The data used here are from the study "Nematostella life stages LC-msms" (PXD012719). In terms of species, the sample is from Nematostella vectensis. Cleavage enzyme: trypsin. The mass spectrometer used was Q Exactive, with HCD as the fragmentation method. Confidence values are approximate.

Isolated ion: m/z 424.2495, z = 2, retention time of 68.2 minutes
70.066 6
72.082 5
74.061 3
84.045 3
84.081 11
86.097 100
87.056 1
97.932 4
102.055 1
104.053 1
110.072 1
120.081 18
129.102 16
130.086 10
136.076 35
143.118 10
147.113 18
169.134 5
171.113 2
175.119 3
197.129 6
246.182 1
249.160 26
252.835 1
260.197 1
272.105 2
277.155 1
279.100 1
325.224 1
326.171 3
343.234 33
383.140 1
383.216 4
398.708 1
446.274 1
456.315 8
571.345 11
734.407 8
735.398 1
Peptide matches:
#1 LYDIPVK (prob. 0.99)
Formula: C41H66N8O11 | Calculated mass: 846.4851 Da | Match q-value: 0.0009 | Protein: Nicotinate phosphoribosyltransferase (NEMVEDRAFT_v1g89511, A7RQ43) | Position in protein: 197-203 | Species: Nematostella vectensis | Stretches of unproven order: none
Peak annotations:
m/z 86.097: imm(L/I)
m/z 136.076: imm(Y)
m/z 343.234: y3
m/z 249.160: a2
m/z 147.113: y1
m/z 129.102: y1-H2O
m/z 84.081: imm(K-NH3)
m/z 571.345: y5
m/z 130.086: y1-NH3
m/z 734.407: y6
m/z 456.315: y4
m/z 197.129: PV internal
m/z 70.066: imm(P)
m/z 169.134: PV-CO internal
m/z 72.082: imm(V)
m/z 326.171: DIP internal
m/z 246.182: y2
m/z 277.155: b2
m/z 325.224: y3-H2O
m/z 279.100: YD internal